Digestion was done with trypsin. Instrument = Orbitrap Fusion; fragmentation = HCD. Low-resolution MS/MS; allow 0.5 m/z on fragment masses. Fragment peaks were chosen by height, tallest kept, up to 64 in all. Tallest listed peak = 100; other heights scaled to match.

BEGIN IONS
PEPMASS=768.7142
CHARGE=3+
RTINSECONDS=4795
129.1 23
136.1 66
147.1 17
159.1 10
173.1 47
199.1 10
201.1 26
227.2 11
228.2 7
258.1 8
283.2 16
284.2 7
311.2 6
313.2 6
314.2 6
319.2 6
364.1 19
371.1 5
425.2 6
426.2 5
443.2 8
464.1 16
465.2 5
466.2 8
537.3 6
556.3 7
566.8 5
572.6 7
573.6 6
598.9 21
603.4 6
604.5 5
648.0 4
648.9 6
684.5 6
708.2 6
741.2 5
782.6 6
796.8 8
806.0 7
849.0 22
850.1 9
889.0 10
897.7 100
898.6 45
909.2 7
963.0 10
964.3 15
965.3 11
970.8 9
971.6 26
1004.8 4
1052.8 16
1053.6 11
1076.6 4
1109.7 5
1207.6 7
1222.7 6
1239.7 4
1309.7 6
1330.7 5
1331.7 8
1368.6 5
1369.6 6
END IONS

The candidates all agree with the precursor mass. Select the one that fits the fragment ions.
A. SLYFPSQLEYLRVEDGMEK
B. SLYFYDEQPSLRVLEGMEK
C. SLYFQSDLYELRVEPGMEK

A, peptide SLYFPSQLEYLRVEDGMEK.

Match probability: 0.99
Peaks accounted for: 897.7 y15 2+; 136.1 immonium Y; 173.1 a2; 201.1 b2; 129.1 y1-H2O; 849.0 y14 2+; 598.9 y15 3+; 364.1 b3; 147.1 y1; 464.1 y4; 1052.8 y17 2+; 970.8 y16 2+; 258.1 y2-H2O; 708.2 y6; 741.2 y12 2+; 465.2 y4 iso1; 1368.6 y11; 1239.7 y10; 1076.6 y9